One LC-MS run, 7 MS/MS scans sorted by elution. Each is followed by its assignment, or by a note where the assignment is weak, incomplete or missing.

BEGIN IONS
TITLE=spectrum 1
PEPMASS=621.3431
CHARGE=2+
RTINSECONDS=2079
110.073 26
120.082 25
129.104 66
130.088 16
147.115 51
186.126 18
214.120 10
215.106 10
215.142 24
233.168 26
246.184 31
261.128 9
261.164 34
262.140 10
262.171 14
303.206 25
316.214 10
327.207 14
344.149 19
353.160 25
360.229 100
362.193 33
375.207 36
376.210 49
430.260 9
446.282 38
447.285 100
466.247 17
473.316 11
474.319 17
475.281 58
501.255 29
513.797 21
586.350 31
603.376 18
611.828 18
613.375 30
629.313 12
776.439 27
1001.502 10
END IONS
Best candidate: [+57.0215]-GTHIYPGVNVK - toss-up, 50% / GTH[+57.0215]IYPGVNVK - long shot, 10%
Positional isomers that this scan does not fully resolve.
Precursor neutral mass: 1240.672 Da
Peak assignments (first sequence):
m/z 110.073: immonium H
m/z 129.104: y1-H2O
m/z 130.088: y1-NH3
m/z 147.115: y1
m/z 246.184: y2
m/z 353.160: b3
m/z 360.229: y3
m/z 466.247: b4
m/z 513.797: y9²⁺
m/z 613.375: y6
m/z 629.313: b5
m/z 776.439: y7

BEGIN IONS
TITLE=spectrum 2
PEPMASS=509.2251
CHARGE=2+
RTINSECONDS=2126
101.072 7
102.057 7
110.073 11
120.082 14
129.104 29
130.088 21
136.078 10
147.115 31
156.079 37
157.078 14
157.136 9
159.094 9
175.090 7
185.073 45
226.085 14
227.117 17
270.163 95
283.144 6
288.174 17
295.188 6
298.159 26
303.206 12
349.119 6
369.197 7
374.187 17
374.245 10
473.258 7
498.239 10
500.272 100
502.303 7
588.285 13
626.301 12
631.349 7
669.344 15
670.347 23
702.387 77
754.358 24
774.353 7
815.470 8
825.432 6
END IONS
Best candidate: ENGEDVFAH - near certain, 99%
Chemical formula: C43H60N12O17 | Cleavages seen: 6 of 8 | Precursor neutral mass: 1016.436 Da
Peak assignments:
m/z 102.057: a1
m/z 110.073: immonium H
m/z 120.082: immonium F
m/z 156.079: y1
m/z 226.085: b2-H2O
m/z 227.117: y2
m/z 374.187: y3
m/z 473.258: y4
m/z 588.285: y5
m/z 774.353: y7

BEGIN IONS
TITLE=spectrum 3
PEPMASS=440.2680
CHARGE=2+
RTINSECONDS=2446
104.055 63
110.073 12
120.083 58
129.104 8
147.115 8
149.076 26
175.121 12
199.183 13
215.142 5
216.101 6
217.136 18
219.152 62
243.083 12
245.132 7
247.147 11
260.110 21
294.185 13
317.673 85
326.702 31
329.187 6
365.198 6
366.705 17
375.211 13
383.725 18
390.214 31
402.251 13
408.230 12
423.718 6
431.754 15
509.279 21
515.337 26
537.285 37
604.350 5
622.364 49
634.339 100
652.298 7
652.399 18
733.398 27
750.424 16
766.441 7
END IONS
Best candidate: INHLNLR - very likely, 95%
Chemical formula: C38H66N14O10 | Cleavages seen: 5 of 6 | Precursor neutral mass: 878.521 Da
Peak assignments:
m/z 110.073: immonium H
m/z 175.121: y1
m/z 326.702: y5²⁺
m/z 365.198: b3
m/z 375.211: y6-NH3²⁺
m/z 383.725: y6²⁺
m/z 402.251: y3
m/z 431.754: parent-NH3²⁺
m/z 515.337: y4
m/z 652.399: y5
m/z 766.441: y6

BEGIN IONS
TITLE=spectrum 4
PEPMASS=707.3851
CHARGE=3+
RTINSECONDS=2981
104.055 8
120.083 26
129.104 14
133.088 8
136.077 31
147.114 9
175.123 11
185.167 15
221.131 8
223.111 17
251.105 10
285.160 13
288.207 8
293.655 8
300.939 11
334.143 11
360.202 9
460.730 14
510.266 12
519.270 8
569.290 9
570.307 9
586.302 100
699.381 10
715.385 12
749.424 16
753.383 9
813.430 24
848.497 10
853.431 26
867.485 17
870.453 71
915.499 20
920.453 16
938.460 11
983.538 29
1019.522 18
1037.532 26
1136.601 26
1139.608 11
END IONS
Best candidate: AGIIHNNMSVVIGNLPENAR via the M+1 peak - very likely, 90%
Chemical formula: C90H151N29O28S | Cleavages seen: 9 of 19 | Precursor neutral mass: 2119.133 Da (M+1 peak)
Peak assignments:
m/z 104.055: immonium M
m/z 175.123: y1
m/z 285.160: int(IGN)
m/z 293.655: y5²⁺
m/z 360.202: y3
m/z 460.730: b9-H2O²⁺
m/z 510.266: b10-H2O²⁺
m/z 519.270: b10²⁺
m/z 586.302: y5
m/z 699.381: y6
m/z 813.430: y7
m/z 853.431: y8-NH3
m/z 870.453: y8
m/z 920.453: b9-H2O
m/z 938.460: b9
m/z 983.538: y9
m/z 1019.522: b10-H2O
m/z 1037.532: b10
m/z 1136.601: b11

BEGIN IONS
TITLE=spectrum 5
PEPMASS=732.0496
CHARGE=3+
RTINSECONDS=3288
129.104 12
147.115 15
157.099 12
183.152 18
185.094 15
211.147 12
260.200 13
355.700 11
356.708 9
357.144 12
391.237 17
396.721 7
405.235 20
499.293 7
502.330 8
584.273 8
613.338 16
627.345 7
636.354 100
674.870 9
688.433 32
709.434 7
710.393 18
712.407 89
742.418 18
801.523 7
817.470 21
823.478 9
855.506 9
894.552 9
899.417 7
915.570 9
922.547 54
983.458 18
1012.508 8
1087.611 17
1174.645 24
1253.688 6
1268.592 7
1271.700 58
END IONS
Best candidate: KVSGADIALAN[+0.9840]GLGYDSWLDK - very likely, 85%
Chemical formula: C98H152N24O33 | Cleavages seen: 5 of 20 | Precursor neutral mass: 2193.127 Da
Peak assignments:
m/z 129.104: y1-H2O
m/z 147.115: y1
m/z 211.147: b2-NH3
m/z 742.418: b8
m/z 855.506: b9
m/z 983.458: y8
m/z 1268.592: y11

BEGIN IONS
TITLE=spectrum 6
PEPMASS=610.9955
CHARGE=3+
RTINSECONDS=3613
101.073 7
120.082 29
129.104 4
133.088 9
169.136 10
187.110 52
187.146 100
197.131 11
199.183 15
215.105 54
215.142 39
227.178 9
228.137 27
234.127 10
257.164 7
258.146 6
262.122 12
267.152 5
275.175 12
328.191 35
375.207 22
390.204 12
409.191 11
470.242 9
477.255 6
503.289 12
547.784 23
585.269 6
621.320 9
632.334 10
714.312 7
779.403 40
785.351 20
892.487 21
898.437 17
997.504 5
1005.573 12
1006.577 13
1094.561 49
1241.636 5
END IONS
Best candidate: TLLNFFPVIAEDHEGK via the M+1 peak - near certain, 99%
Chemical formula: C85H128N20O25 | Cleavages seen: 9 of 15 | Precursor neutral mass: 1829.965 Da (M+1 peak)
Peak assignments:
m/z 120.082: immonium F
m/z 129.104: y1-H2O
m/z 187.110: y2-NH3
m/z 187.146: a2
m/z 197.131: b2-H2O
m/z 199.183: int(LL-CO)
m/z 215.142: b2
m/z 227.178: int(LL)
m/z 228.137: int(LN)
m/z 234.127: int(NF-CO)
m/z 262.122: int(NF)
m/z 375.207: int(LNF)
m/z 409.191: int(NFF)
m/z 470.242: y4
m/z 547.784: y10²⁺
m/z 585.269: y5
m/z 621.320: y11²⁺
m/z 714.312: y6
m/z 785.351: y7
m/z 898.437: y8
m/z 997.504: y9
m/z 1094.561: y10
m/z 1241.636: y11

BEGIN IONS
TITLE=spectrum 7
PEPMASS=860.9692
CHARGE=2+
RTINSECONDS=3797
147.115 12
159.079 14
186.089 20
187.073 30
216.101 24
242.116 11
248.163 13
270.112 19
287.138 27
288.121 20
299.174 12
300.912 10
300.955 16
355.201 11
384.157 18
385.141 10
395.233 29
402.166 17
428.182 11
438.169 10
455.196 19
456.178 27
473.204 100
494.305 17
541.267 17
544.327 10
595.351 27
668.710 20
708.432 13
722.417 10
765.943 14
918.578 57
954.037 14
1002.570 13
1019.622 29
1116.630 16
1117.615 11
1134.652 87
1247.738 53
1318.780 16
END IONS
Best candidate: DATNAIDTPLLTVFTK via the M+1 peak - near certain, 99%
Chemical formula: C77H126N18O26 | Cleavages seen: 13 of 15 | Precursor neutral mass: 1719.924 Da (M+1 peak)
Peak assignments:
m/z 147.115: y1
m/z 159.079: a2
m/z 186.089: int(NA)
m/z 187.073: b2
m/z 216.101: int(TN)
m/z 248.163: y2
m/z 270.112: b3-H2O
m/z 287.138: int(ATN)
m/z 288.121: b3
m/z 299.174: int(NAI)
m/z 384.157: b4-H2O
m/z 385.141: b4-NH3
m/z 395.233: y3
m/z 402.166: b4
m/z 455.196: b5-H2O
m/z 456.178: b5-NH3
m/z 473.204: b5
m/z 494.305: y4
m/z 595.351: y5
m/z 708.432: y6
m/z 918.578: y8
m/z 1019.622: y9
m/z 1134.652: y10
m/z 1247.738: y11
m/z 1318.780: y12

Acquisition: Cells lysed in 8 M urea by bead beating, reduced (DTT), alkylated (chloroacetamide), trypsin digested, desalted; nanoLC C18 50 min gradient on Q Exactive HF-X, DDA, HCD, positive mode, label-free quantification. Experimental condition: material: bacterial cells; medium: meat simulation medium; time: exponential growth phase. Cleavage enzyme: trypsin. MS instrument: Q Exactive HF-X | fragmentation: HCD.